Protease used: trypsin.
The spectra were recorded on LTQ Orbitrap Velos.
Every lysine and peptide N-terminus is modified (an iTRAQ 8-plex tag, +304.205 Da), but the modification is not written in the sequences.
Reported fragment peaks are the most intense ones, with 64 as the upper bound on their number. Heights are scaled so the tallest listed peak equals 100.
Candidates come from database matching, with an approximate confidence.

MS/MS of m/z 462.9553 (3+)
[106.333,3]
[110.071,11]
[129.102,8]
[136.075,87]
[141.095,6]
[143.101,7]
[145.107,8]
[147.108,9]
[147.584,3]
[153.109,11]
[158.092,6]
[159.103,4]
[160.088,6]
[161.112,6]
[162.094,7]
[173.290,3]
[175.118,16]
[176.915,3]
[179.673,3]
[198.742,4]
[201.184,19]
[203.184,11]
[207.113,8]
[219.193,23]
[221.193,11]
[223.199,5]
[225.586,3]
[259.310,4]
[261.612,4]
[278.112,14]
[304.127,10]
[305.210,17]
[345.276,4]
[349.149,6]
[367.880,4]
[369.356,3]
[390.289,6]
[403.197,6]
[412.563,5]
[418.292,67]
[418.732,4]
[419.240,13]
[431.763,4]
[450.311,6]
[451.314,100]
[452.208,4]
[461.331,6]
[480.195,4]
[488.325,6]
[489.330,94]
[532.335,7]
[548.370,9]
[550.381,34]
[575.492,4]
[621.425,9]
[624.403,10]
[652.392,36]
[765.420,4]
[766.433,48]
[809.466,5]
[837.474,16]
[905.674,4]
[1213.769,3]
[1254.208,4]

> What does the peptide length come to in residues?
7 residues in total.

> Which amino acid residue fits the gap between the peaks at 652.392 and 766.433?
The residue mass of asparagine (N) is 114.043, which matches the gap of 114.041.

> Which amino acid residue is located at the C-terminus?
Residue: lysine (K).

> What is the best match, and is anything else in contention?
LAYNAVK (confidence 99%)

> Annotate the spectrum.
136.075 (imm(Y)) | 278.112 (internal YN) | 305.210 (intact tag) | 349.149 (internal AYN) | 418.292 (b(1)+) | 451.314 (y(1)+) | 461.331 (a(2)+) | 489.330 (b(2)+) | 550.381 (y(2)+) | 624.403 (a(3)+) | 652.392 (b(3)+) | 766.433 (b(4)+) | 837.474 (b(5)+)

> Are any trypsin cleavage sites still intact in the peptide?
It has none.

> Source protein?
Alternative oxidase (PTTT1_LOCUS6089, A0A8J9S0E9), residues 26 to 32.